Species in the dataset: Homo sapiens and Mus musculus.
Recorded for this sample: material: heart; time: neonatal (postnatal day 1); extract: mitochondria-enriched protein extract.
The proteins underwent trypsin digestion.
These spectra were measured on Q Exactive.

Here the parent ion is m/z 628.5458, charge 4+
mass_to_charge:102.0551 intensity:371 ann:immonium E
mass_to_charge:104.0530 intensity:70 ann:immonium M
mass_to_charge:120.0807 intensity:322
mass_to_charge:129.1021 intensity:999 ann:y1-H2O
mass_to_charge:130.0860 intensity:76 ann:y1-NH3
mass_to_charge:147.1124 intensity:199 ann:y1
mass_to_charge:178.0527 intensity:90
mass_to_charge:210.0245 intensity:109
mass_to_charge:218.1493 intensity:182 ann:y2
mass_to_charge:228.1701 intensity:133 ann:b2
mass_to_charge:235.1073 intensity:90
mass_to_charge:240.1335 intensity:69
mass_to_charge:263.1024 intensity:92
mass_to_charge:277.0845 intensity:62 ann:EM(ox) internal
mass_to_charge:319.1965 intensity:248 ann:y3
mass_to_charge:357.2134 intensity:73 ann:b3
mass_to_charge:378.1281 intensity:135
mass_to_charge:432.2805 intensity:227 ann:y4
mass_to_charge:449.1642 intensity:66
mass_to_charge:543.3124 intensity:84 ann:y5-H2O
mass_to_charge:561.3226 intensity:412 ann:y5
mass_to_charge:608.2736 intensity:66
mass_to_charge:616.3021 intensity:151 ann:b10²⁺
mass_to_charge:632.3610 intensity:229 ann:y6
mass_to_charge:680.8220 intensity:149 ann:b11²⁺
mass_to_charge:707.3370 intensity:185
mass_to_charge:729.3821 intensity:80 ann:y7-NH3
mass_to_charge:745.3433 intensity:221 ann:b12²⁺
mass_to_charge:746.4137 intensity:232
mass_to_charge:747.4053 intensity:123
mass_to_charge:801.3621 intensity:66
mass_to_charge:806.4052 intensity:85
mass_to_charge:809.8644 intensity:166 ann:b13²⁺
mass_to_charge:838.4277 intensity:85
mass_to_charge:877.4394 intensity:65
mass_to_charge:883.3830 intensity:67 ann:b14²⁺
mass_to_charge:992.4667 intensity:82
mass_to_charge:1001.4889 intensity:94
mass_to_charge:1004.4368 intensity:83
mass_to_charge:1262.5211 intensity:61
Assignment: VKEMTERLEDEEEM(ox)NAELTAK, high, 99%
Modified residues: oxidation on M14
Molecular formula: C102H171N27O42S2
Calculated mass: 2510.1516 Da
Precursor error: +1.0 ppm
Share of listed intensity explained: 66%